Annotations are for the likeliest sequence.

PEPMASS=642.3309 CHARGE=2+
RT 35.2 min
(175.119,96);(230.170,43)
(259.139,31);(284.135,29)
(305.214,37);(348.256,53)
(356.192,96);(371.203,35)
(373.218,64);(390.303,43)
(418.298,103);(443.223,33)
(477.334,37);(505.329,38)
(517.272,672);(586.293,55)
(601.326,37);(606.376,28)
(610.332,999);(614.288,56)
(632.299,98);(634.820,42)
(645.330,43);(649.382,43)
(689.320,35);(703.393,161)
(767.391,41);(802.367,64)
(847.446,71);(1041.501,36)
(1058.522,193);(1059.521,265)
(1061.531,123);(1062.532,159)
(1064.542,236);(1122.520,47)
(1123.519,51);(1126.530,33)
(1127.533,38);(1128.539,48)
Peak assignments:
175.119 → y1
373.218 → y3
517.272 → y5
259.139 → y5^2
632.299 → y6
418.298 → b1
505.329 → b2
767.391 → b4
356.192 → y3-17
443.223 → y4-17
614.288 → y6-18
802.367 → y8-64
703.393 → b4-64
847.446 → b6-64
390.303 → a1
477.334 → a2
610.332 → p-64^2
305.214 → intact tag
Proposed sequence: (+304.21)-LSM(+15.99)DGSPTR, almost certain
Modifications: a TMTpro tag on the N-terminus and oxidation on M3
Elemental formula: C46[13C]7H91N13[15N]2O19S
Matched intensity: 62%
Backbone bonds with an ion: 6 of 8
From protein: Plasma kallikrein (KLKB1, P03952)
Residues: 351-359
Taxon: Homo sapiens
Measured neutral mass: 1282.647 Da

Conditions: Taxon: Homo sapiens. Digestion was done with trypsin. These are HCD spectra acquired on Orbitrap Exploris 480.